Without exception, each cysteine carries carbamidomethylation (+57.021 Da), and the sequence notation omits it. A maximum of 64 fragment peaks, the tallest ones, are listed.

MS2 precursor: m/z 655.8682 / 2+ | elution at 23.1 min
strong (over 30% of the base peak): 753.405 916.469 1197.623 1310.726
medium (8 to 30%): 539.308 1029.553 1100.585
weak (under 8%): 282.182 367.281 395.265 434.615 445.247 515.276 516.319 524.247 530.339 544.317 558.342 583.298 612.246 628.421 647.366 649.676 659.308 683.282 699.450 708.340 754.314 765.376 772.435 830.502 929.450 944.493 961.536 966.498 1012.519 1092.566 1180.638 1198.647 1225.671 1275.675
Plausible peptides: {"LPALYVDGVHAR": "99%"}
Molecular formula: C60H95N17O16 | Monoisotopic mass: 1309.7143 Da | Precursor mass error: +5.8 ppm | Cleavages seen: 6 of 11 | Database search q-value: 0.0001 | Order taken from the database: V6-D7, G8-R12
Peak identities:
| m/z | ion |
|---|---|
| 282.182 | b3+ |
| 395.265 | b4+ |
| 445.247 | int PALY |
| 515.276 | y9++ |
| 539.308 | y5+ |
| 544.317 | int PALYV |
| 753.405 | y7+ |
| 772.435 | b7+ |
| 916.469 | y8+ |
| 1012.519 | y9-NH3+ |
| 1029.553 | y9+ |
| 1100.585 | y10+ |
| 1197.623 | y11+ |
| 1310.726 | precursor+ |

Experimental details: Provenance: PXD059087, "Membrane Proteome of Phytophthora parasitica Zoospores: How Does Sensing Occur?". Sampled organism(s): Phytophthora nicotianae. Sample conditions: material: zoospore flagella membrane fraction; time: zoospore stage; medium: V8 liquid medium, then 2% water agar for 7 days, zoospores released in water; extract: membrane-enriched (Mem-PER), SDS-PAGE gel band in-gel tryptic digest. The digesting enzyme was trypsin. Spectrometer: timsTOF Pro.